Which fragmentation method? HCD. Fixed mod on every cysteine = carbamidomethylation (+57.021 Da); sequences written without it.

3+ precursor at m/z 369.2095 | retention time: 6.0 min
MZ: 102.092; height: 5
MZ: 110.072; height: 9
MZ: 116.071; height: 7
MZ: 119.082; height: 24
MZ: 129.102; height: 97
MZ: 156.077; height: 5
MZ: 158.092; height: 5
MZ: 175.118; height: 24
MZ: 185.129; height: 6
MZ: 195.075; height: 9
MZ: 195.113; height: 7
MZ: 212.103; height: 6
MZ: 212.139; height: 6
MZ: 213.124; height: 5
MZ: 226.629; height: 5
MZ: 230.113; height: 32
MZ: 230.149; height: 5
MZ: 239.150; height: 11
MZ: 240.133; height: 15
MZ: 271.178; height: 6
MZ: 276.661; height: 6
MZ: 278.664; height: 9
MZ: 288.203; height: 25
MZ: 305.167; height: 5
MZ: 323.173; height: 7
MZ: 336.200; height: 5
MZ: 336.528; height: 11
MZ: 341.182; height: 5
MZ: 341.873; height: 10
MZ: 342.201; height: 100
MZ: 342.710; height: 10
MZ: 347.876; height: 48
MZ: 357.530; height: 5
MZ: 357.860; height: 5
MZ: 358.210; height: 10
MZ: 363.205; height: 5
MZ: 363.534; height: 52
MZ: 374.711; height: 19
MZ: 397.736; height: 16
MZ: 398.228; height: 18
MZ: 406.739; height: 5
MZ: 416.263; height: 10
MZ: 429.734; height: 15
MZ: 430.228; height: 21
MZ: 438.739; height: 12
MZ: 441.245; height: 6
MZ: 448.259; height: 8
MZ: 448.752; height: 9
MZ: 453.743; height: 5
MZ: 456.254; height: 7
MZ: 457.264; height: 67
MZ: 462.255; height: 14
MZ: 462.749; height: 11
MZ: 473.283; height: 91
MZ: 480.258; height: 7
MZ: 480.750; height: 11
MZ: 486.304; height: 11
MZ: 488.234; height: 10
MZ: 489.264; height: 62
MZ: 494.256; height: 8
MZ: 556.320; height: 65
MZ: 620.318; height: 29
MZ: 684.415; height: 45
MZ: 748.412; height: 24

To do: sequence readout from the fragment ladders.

The neutral mass calculated from the precursor m/z 369.2095 and charge 3+ is 1104.607 Da.

The y series is read from the C-terminus and starts from water plus a proton (19.018):
y1 175.118: +156.100 = R
y2 288.203: +113.085 = L/I
y3 416.263: +128.060 = Q
y4 473.283: +57.020 = G
y5 620.318: +147.035 = M(+15.99)
y6 748.412: +128.094 = K
Last y -> MH+ (whole peptide): 357.20 = unidentified residues

b series, N-terminal residue first, counted from a proton (1.007):
b2 230.149: +229.142 = tentatively K + T, order unknown
b3 358.210: +128.061 = Q
b4 486.304: +128.094 = K

That gives {229.142}QKM(+15.99)GQLR; these steps do not settle the rest. Leu and Ile weigh the same, so both are written L.

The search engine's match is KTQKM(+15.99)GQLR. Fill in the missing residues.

- KT: calculated 229.143, observed 229.142
Total: 1104.607 Da calculated, 1104.607 Da from the precursor.

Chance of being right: 99%
Assignments:
| m/z | ion |
|---|---|
| 175.12 | y(1) +R |
| 288.20 | y(2) +L |
| 416.26 | y(3) +Q |
| 473.28 | y(4) +G |
| 620.32 | y(5) +M(+15.99) |
| 748.41 | y(6) +K |
| 374.71 | y(6)++ |
| 438.74 | y(7)++ +Q |
| 489.26 | y(8)++ +T |
| 230.15 | b(2) +KT |
| 358.21 | b(3) +Q |
| 486.30 | b(4) +K |
| 158.09 | y(1)-NH3 |
| 271.18 | y(2)-NH3 |
| 456.25 | y(4)-NH3 |
| 556.32 | y(5)-CH4SO |
| 684.42 | y(6)-CH4SO |
| 342.71 | y(6)-CH4SO++ |
| 406.74 | y(7)-CH4SO++ |
| 430.23 | y(7)-NH3++ |
| 457.26 | y(8)-CH4SO++ |
| 480.26 | y(8)-H2O++ |
| 480.75 | y(8)-NH3++ |
| 212.14 | b(2)-H2O |
| 213.12 | b(2)-NH3 |
| 341.18 | b(3)-NH3 |
| 347.88 | p-CH4SO+++ |
| 363.21 | p-H2O+++ |
| 363.53 | p-NH3+++ |